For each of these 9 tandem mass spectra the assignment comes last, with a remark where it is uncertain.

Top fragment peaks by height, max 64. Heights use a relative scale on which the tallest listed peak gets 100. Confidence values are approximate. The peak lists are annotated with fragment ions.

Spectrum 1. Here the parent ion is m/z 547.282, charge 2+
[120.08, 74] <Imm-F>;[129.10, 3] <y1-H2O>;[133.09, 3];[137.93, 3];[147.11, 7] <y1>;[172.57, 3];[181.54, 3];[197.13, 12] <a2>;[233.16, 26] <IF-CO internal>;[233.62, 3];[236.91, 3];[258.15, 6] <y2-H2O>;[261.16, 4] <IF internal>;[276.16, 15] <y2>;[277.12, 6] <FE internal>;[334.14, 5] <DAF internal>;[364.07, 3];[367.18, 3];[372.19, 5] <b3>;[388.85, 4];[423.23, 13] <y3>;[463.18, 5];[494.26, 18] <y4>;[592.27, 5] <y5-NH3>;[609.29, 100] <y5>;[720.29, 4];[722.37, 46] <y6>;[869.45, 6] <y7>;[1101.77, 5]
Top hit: (pyro)-QIFIDAFEK
Estimated confidence: confident
Theoretical neutral mass: 1092.5492 Da
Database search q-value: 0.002
Neutral mass: 1092.549 Da

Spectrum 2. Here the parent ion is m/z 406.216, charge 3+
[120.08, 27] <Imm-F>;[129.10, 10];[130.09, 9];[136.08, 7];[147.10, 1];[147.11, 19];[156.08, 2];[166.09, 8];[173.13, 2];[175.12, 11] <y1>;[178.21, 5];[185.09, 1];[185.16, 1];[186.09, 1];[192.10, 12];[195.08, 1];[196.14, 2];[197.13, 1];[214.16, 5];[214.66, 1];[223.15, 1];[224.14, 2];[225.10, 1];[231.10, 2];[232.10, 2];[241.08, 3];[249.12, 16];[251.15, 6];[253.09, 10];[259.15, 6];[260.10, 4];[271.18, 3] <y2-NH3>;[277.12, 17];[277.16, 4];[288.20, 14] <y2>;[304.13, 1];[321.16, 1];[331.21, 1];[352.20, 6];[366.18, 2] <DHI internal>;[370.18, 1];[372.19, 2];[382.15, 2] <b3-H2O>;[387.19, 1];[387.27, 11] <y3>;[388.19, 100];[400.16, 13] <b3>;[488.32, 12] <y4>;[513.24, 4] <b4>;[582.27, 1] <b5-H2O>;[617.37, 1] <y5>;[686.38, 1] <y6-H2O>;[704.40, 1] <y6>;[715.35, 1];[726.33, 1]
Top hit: FDHISETVLR
Estimated confidence: confident
Theoretical neutral mass: 1215.6248 Da
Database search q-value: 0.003
Neutral mass: 1215.626 Da

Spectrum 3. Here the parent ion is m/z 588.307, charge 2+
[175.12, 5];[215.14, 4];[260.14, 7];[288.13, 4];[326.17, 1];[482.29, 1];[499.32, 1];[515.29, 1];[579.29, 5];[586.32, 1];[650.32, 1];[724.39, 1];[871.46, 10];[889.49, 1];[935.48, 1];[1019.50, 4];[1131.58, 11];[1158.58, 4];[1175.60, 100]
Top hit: none found
Neutral mass: 1174.599 Da

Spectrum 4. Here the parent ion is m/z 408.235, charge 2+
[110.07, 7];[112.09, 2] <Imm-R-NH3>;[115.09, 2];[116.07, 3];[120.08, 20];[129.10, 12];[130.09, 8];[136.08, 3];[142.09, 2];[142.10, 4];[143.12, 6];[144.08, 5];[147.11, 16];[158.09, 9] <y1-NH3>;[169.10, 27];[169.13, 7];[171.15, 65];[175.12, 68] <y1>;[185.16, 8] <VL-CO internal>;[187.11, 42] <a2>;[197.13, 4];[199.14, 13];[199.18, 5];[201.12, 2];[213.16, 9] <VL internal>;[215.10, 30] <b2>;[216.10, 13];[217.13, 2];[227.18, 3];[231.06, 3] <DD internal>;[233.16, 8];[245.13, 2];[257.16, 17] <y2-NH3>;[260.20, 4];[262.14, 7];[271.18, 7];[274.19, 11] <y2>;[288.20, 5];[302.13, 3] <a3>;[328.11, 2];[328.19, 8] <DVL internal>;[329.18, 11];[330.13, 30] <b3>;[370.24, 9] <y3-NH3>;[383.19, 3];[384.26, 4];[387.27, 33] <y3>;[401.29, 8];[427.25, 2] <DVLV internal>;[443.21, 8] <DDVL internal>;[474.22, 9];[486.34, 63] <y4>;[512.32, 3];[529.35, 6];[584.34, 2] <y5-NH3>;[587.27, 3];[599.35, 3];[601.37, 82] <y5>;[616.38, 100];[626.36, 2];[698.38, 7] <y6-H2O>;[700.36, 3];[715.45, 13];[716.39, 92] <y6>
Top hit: VDDVLVR
Estimated confidence: fairly confident
Alternative assignments: VDDVIVR (doubtful)
Leucine and isoleucine cannot be told apart here.
Theoretical neutral mass: 814.4549 Da
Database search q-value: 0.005
Neutral mass: 814.455 Da

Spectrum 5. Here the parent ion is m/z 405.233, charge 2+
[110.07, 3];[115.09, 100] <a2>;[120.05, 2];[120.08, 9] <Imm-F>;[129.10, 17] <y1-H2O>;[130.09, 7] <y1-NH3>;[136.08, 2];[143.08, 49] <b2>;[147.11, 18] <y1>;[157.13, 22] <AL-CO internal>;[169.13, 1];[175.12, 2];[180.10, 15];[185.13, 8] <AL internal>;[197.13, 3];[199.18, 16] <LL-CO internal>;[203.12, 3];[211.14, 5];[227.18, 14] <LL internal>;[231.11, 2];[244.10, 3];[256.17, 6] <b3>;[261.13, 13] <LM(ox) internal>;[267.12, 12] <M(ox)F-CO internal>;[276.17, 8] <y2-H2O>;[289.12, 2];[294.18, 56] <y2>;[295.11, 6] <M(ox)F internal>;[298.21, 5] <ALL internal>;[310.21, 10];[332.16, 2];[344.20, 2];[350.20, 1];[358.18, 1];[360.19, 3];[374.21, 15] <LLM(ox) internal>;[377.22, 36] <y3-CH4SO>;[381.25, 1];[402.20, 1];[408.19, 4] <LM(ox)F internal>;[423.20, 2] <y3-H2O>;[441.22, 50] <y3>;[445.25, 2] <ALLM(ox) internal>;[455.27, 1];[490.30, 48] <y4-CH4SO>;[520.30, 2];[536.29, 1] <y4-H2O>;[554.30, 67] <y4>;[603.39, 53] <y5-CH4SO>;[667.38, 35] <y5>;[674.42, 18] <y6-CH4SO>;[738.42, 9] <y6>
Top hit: AALLM(ox)FK
Estimated confidence: fairly confident
Theoretical neutral mass: 808.4517 Da
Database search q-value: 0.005
Neutral mass: 808.451 Da

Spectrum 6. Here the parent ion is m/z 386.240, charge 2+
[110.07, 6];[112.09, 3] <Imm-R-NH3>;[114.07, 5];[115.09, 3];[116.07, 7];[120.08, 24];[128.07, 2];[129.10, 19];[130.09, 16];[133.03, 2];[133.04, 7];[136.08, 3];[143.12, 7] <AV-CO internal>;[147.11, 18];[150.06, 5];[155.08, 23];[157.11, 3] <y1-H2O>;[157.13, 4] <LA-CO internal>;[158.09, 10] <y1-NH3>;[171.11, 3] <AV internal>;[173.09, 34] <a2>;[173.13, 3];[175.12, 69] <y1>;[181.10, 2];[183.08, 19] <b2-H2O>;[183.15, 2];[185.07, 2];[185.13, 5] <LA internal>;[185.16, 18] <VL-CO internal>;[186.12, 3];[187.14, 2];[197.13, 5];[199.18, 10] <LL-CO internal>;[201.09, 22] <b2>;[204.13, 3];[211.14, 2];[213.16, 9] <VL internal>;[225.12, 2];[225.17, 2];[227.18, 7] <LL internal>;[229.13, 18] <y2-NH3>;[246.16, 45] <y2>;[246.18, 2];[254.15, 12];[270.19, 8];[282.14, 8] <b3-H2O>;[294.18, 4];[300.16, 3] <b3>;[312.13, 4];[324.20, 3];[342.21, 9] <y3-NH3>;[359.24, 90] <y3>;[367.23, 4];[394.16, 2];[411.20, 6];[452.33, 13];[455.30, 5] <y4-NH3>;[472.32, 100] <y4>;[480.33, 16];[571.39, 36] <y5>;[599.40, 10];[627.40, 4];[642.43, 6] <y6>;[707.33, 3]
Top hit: EAVLLAR
Estimated confidence: fairly confident
Theoretical neutral mass: 770.4650 Da
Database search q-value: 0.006
Neutral mass: 770.465 Da

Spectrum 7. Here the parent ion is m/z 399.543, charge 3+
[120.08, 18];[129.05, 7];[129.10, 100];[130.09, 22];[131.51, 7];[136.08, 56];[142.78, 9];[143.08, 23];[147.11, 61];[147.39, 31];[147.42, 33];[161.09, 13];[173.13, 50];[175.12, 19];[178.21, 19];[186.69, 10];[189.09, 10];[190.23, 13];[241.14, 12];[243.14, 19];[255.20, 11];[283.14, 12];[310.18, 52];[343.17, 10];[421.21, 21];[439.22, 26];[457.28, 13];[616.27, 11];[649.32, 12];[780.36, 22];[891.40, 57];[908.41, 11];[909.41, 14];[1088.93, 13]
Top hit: unknown
Neutral mass: 1195.607 Da

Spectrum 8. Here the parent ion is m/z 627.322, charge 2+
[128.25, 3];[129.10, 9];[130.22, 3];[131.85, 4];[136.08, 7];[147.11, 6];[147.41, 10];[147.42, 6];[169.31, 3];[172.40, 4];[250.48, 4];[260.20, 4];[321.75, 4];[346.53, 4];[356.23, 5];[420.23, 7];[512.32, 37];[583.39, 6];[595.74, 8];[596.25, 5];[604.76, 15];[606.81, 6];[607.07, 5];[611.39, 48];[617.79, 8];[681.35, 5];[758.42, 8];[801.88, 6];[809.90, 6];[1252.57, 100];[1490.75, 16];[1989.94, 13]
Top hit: no reliable match
Neutral mass: 1252.629 Da

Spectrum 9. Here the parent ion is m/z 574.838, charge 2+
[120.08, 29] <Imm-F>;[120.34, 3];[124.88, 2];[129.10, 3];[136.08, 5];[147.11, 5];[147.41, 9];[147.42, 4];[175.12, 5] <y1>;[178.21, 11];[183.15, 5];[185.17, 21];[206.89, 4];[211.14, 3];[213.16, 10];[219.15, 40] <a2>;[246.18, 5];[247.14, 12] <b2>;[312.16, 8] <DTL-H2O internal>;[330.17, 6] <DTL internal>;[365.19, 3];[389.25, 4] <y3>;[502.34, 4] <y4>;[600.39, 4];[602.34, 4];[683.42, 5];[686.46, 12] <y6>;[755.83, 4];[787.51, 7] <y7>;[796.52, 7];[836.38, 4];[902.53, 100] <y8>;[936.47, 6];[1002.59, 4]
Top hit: FVDTLALTLR
Estimated confidence: fairly confident
Theoretical neutral mass: 1147.6601 Da
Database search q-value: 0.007
Neutral mass: 1147.661 Da

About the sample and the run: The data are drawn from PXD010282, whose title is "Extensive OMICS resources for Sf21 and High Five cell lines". The study covers Spodoptera frugiperda and Trichoplusia ni. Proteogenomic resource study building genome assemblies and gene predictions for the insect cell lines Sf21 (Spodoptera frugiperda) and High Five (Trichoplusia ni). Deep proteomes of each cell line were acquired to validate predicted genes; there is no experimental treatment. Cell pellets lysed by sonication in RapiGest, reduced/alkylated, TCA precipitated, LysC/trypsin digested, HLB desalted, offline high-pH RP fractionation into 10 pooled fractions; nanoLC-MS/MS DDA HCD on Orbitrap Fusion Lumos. Proteolysis was carried out with trypsin. Peaks come from MaxQuant's processed lists, in which most multiply charged fragments are given as 1+.